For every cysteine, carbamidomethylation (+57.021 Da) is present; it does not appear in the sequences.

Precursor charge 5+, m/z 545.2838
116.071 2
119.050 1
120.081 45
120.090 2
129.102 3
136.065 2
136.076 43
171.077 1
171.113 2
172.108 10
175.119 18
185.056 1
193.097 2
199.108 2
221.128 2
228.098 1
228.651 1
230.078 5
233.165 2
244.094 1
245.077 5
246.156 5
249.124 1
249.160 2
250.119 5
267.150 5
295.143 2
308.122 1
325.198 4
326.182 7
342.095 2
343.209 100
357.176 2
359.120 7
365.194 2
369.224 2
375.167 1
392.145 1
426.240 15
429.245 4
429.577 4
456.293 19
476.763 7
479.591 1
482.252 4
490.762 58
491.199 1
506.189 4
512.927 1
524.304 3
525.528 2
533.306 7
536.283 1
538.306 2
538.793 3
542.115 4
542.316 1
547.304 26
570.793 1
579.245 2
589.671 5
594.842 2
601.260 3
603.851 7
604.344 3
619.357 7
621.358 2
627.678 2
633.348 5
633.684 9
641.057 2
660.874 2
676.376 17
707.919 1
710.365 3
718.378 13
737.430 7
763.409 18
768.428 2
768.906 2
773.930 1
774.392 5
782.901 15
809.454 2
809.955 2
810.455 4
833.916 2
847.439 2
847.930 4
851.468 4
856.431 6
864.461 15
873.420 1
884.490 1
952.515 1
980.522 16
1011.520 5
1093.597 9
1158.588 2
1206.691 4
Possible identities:
* PTARPTINELLNDEFFTSGYIPAR (almost certain, 99%)
PTMs: none
Formula: C123H188N32O38
Theoretical neutral mass: 2721.3762 Da
Precursor error: +2.3 ppm
Share of listed intensity explained: 82%
From protein: Serine/threonine-protein kinase PLK1 (PLK1, P53350)
Protein positions: 290-313
Taxon: Homo sapiens
Order taken from the database: P1-T2, A3-R4, P5-I7
Marked peaks:
ion	m/z
y1 +R	175.119
y2 +A	246.156
y3 +P	343.209
y3++	172.108
y4 +I	456.293
y4++	228.651
y5 +Y	619.357
y6 +G	676.376
y7 +S	763.409
y8 +T	864.461
y9 +F	1011.520
y10 +F	1158.588
b2 +PT	199.108
b4 +AR	426.240
b7 +PTI	737.430
b7++	369.224
b8 +N	851.468
b9 +E	980.522
b9++	490.762
b10 +L	1093.597
b10++	547.304
b11 +L	1206.691
b11++	603.851
b12++ +N	660.874
b13++ +D	718.378
b14++ +E	782.901
b15++ +F	856.431
y3-H2O	325.198
y3-NH3	326.182
y8-NH3	847.439
y10-H2O++	570.793
b9-NH3++	482.252
b10-H2O++	538.306
b10-NH3++	538.793
b11-H2O++	594.842
b14-NH3++	774.392
b15-NH3++	847.930
a2	171.113
internal FT-CO	221.128
internal ND	230.078
internal NE	244.094
internal DE	245.077
internal FT	249.124
internal FF-CO	267.150
internal FF	295.143
internal SGY	308.122
internal INE	357.176
internal NDE	359.120
internal DEF	392.145
internal NDEF	506.189
imm F	120.081
imm Y	136.076

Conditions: The origin of the sample is Homo sapiens. Fragmentation | HCD.